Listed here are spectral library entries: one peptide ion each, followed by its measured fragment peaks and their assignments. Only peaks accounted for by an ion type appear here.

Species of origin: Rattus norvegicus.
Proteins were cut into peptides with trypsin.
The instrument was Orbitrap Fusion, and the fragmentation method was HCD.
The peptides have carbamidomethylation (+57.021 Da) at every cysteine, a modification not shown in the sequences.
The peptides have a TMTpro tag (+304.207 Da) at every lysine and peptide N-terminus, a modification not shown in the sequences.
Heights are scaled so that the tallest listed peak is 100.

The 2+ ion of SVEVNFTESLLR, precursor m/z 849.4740
```text
120.081  24 imm. F
158.092  13 y1-NH3+
173.128  5 internal SL-CO
175.119  100 y1+
201.123  8 internal SL
213.087  4 internal TE-H2O
214.119  7 internal VN
229.118  4 internal VE
231.097  5 internal TE
262.119  6 internal NF
271.176  24 y2-NH3+
288.203  12 y2+
300.119  9 internal TES-H2O
305.214  30 cleaved tag
318.130  5 internal TES
364.251  11 a1+
384.261  5 y3-NH3+
392.246  48 b1+
401.287  8 y3+
463.320  9 a2+
470.308  4 y4-H2O+
471.292  6 y4-NH3+
473.304  5 b2-H2O+
488.319  70 y4+
491.315  19 b2+
592.362  7 a3+
617.362  7 y5+
620.357  57 b3+
718.410  10 y6+
719.425  30 b4+
833.468  44 b5+
840.467  13 precursor-H2O++
865.479  15 y7+
952.545  4 a6+
962.494  11 y8-NH3+
979.522  16 y8+
980.534  20 b6+
1078.588  36 y9+
1081.588  6 b7+
1189.619  5 y10-H2O+
1207.630  19 y10+
1210.625  7 b8+
1279.644  4 b9-H2O+
1297.660  5 b9+
1306.699  17 y11+
```
Chance of being right: 99%

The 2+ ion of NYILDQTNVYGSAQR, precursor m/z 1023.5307
```text
136.076  5 imm. Y
158.092  5 y1-NH3+
175.119  31 y1+
200.103  4 internal AQ
230.113  3 internal QT
244.093  4 internal DQ
277.155  3 internal YI
286.151  11 y2-NH3+
303.177  4 y2+
305.214  18 cleaved tag
327.130  5 internal DQT-H2O
344.156  4 internal QTN
345.140  3 internal DQT
357.188  3 y3-NH3+
374.214  10 y3+
391.262  13 a1+
419.257  72 b1+
461.246  5 y4+
501.241  8 y5-NH3+
518.268  22 y5+
554.325  32 a2+
582.320  63 b2+
664.304  9 y6-NH3+
667.409  14 a3+
681.331  21 y6+
695.404  50 b3+
780.398  13 y7+
808.488  23 b4+
877.415  8 y8-NH3+
894.441  14 y8+
923.514  39 b5+
995.489  17 y9+
1014.525  3 precursor-H2O++
1015.019  12 precursor-NH3++
1051.571  9 b6+
1105.537  11 y10-H2O+
1106.521  15 y10-NH3+
1123.547  100 y10+
1152.621  5 b7+
1221.551  3 y11-NH3+
1238.574  33 y11+
1266.667  7 b8+
1351.658  31 y12+
1365.732  3 b9+
1464.741  15 y13+
1627.807  9 y14+
```
Chance of being right: 99%

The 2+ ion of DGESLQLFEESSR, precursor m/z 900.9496
```text
120.081  17 imm. F
158.092  13 y1-NH3+
175.119  47 y1+
242.150  5 internal LQ
245.125  10 y2-NH3+
249.124  5 internal FE-CO
262.151  13 y2+
277.118  10 internal FE
305.215  34 cleaved tag
329.182  7 internal SLQ
332.156  6 y3-NH3+
349.183  47 y3+
392.245  5 a1+
406.161  5 internal FEE
420.242  63 b1+
442.267  6 internal SLQL
461.198  6 y4-NH3+
477.263  7 b2+
478.226  39 y4+
578.309  5 a3+
590.240  6 y5-NH3+
606.305  27 b3+
607.268  14 y5+
675.327  9 b4-H2O+
693.337  29 b4+
754.337  22 y6+
778.430  13 a5+
788.410  5 b5-H2O+
806.421  18 b5+
867.419  13 y7+
891.945  11 precursor-H2O++
906.481  5 a6+
934.479  42 b6+
978.453  5 y8-NH3+
995.477  12 y8+
1047.564  22 b7+
1108.565  9 y9+
1194.636  7 b8+
1195.594  36 y10+
1381.658  100 y12+
```
Chance of being right: 99%

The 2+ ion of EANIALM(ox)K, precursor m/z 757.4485
```text
299.172  4 internal ANI
305.214  31 cleaved tag
370.209  2 internal ANIA
406.262  12 a1+
434.257  37 b1+
451.320  40 y1+
477.300  4 a2+
505.294  18 b2+
534.357  29 y2-CH4SO+
591.342  9 a3+
598.355  8 y2+
619.337  56 b3+
647.441  20 y3-CH4SO+
704.426  24 a4+
711.439  4 y3+
718.478  27 y4-CH4SO+
725.450  100 precursor-CH4SO++
732.421  41 b4+
775.462  3 a5+
782.476  8 y4+
786.431  3 b5-NH3+
803.458  44 b5+
831.561  8 y5-CH4SO+
888.547  4 a6+
916.543  26 b6+
945.605  8 y6-CH4SO+
999.579  11 b7-CH4SO+
1009.602  2 y6+
1016.642  10 y7-CH4SO+
1063.576  3 b7+
```
Chance of being right: 99%

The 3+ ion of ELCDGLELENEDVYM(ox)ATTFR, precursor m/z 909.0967
```text
120.081  3 imm. F
136.076  7 imm. Y
158.092  3 y1-NH3+
175.119  15 y1+
305.161  4 y2-NH3+
305.215  17 cleaved tag
322.187  7 y2+
333.086  10 internal CDG
359.120  7 internal NED
389.149  3 internal LCD
406.262  4 a1+
423.235  14 y3+
434.257  39 b1+
524.283  3 y4+
529.330  3 b2-H2O+
547.341  38 b2+
595.320  13 y5+
678.357  6 y6-CH4SO+
689.360  3 b3-H2O+
707.371  15 b3+
822.399  28 b4+
841.420  35 y7-CH4SO+
879.420  100 b5+
940.488  26 y8-CH4SO+
964.509  10 a6+
992.503  24 b6+
1055.515  18 y9-CH4SO+
1093.550  3 a7+
1121.546  39 b7+
1184.558  11 y10-CH4SO+
1234.632  4 b8+
1298.602  16 y11-CH4SO+
1427.642  10 y12-CH4SO+
1540.726  4 y13-CH4SO+
```
Chance of being right: 95%